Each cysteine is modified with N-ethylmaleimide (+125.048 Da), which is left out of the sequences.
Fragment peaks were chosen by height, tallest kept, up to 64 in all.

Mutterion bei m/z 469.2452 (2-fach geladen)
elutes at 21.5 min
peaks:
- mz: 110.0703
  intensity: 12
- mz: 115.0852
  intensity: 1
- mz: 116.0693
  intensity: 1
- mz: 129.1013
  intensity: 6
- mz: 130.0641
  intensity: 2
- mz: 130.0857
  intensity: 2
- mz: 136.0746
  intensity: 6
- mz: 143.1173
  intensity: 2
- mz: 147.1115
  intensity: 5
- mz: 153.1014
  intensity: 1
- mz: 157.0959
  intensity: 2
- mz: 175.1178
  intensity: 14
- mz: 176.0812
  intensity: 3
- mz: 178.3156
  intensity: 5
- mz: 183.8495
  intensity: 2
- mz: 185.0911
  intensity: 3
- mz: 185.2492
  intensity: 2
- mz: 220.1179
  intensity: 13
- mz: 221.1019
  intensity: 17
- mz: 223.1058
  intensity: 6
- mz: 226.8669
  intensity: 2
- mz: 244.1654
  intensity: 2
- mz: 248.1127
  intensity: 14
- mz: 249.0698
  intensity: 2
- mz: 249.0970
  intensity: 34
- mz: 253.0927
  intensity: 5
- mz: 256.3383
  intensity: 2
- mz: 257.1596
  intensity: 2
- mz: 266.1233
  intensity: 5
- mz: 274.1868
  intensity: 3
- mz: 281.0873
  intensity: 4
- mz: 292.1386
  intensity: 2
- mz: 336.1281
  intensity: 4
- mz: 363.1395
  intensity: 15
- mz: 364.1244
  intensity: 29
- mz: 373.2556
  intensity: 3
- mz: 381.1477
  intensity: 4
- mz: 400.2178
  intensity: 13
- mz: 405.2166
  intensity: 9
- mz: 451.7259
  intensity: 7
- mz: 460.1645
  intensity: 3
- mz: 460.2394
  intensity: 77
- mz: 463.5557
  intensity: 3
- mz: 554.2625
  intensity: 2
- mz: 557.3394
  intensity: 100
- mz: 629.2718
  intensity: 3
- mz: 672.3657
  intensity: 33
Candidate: QHDPSVVR
Estimated probability: 0.99
PTMs: none | Elemental formula: C39H64N14O13 | Calculated mass: 936.4777 Da | Error: -2.0 ppm | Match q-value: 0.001 | Observed mass: 936.476 Da | Order not fixed by the main ion series: P4-S5
Assignments:
* 110.0703 = immonium H
* 157.0959 = int PS-CO
* 175.1178 = y1
* 185.0911 = int PS
* 248.1127 = b2-H2O
* 249.0970 = b2-NH3
* 253.0927 = int HD
* 257.1596 = y2-NH3
* 266.1233 = b2
* 274.1868 = y2
* 363.1395 = b3-H2O
* 364.1244 = b3-NH3
* 373.2556 = y3
* 381.1477 = b3
* 405.2166 = y7++
* 460.2394 = parent-H2O++
* 557.3394 = y5
* 672.3657 = y6

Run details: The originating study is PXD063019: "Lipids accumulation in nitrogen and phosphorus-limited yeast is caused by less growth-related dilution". Species listed for the study: Yarrowia lipolytica and Rhodotorula toruloides. Sample conditions: strain: IFO0880; material: cells; method: label-free data-dependent acquisition, Orbitrap Fusion Lumos. Digestion protease: trypsin. Fragmentation was carried out by HCD.